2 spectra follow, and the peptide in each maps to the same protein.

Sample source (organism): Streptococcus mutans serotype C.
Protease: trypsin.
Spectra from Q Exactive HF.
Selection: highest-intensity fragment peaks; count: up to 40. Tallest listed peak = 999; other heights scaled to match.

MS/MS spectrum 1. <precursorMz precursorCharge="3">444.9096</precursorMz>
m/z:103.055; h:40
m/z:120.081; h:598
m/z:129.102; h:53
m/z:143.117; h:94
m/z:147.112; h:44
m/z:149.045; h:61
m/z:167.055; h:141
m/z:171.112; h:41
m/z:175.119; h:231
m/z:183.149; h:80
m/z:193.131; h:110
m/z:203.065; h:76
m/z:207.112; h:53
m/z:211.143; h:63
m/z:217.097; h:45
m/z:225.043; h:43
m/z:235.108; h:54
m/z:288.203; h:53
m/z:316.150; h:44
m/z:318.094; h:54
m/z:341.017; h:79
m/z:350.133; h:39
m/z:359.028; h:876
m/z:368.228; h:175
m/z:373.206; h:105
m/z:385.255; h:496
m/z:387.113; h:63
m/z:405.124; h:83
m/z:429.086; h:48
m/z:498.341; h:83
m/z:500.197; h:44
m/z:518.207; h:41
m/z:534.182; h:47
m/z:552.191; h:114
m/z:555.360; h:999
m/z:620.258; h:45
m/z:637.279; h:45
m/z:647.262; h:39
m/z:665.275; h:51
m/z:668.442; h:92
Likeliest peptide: FSDSDLIGLPIR
Est. probability: 99%
Fragment annotation:
120.081 Imm-F
143.117 int. IG-28
171.112 int. IG
175.119 y(1)
183.149 int. LP-28
193.131 y(3)^2
203.065 int. SD
207.112 a(2)
211.143 int. LP
217.097 b(2)-18
235.108 b(2)
288.203 y(2)
316.150 int. SDL
318.094 int. DSD
350.133 b(3)
368.228 y(3)-17
385.255 y(3)
405.124 int. SDSD
498.341 y(4)
534.182 b(5)-18
552.191 b(5)
555.360 y(5)
637.279 a(6)
647.262 b(6)-18
665.275 b(6)
668.442 y(6)

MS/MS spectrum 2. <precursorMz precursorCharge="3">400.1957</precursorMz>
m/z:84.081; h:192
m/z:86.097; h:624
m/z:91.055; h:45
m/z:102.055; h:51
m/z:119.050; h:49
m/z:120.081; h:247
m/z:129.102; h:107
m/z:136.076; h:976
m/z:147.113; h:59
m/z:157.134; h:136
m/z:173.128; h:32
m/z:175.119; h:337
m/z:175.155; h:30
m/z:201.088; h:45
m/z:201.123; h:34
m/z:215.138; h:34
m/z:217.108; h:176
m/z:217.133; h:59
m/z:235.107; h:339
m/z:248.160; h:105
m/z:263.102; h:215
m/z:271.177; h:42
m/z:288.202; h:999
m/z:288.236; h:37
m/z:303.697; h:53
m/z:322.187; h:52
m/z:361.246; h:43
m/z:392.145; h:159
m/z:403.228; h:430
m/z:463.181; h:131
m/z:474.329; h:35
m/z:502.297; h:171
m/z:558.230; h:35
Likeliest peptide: DFEAAYVDIR
Est. probability: 99%
Fragment annotation:
86.097 Imm-L/I
102.055 Imm-E
120.081 Imm-F
136.076 Imm-Y
175.119 y(1)
201.088 int. EA
235.107 a(2)
263.102 b(2)
271.177 y(2)-17
288.202 y(2)
392.145 b(3)
403.228 y(3)
463.181 b(4)
502.297 y(4)

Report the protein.
Proline--tRNA ligase (proS, Q8DSJ9).

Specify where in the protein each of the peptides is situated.
DFEAAYVDIR (413-422), FSDSDLIGLPIR (566-577).

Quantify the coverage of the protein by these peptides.
covered=22; length=616 residues; coverage=4%